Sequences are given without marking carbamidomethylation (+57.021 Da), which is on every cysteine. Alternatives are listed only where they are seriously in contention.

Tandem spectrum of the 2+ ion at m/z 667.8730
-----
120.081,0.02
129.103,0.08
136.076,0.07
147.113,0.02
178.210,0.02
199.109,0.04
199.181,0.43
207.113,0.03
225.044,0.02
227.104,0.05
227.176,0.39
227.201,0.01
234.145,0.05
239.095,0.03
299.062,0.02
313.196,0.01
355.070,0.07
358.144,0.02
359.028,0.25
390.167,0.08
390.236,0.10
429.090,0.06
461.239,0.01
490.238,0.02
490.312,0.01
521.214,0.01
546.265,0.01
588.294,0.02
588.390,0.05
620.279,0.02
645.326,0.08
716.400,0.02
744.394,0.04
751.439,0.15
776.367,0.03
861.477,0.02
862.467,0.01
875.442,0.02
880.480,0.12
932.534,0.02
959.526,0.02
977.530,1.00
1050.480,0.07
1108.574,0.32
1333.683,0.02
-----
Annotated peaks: 147.113 y1 | 234.145 y2 | 390.236 y4 | 751.439 y7 | 880.480 y8 | 977.530 y9 | 1108.574 y10 | 227.176 b2 | 129.103 y1-H2O | 862.467 y8-H2O | 959.526 y9-H2O | 199.181 a2 | 199.109 internal-PE-CO | 227.104 internal-PE | 358.144 internal-MPE | 390.167 internal-PEY | 645.326 internal-PEYVVG | 136.076 Y immonium
Proposed sequence: LIMPEYVVGVSK
How sure: 99%
Mods: none
Chemical formula: C62H103N13O17S
Monoisotopic mass: 1333.7316 Da
Precursor error: -0.1 ppm
Bond coverage: 7 of 11
Organism: Trichoplusia ni
Neutral mass: 1333.731 Da
Stretches of unproven order: Y6-V8, G9-V10

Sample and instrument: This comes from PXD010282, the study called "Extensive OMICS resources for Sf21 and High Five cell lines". The study's record names Spodoptera frugiperda and Trichoplusia ni. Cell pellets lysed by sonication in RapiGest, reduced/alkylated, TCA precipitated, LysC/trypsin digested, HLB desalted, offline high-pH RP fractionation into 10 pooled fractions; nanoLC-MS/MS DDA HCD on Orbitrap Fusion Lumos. Conditions of this sample: strain: High Five; material: cells; extract: tryptic peptides, high pH reversed-phase prefractionated; method: MaxQuant Andromeda peak list, HCD FTMS. enzyme=trypsin. Peaks come from MaxQuant's processed lists, in which most multiply charged fragments are given as 1+.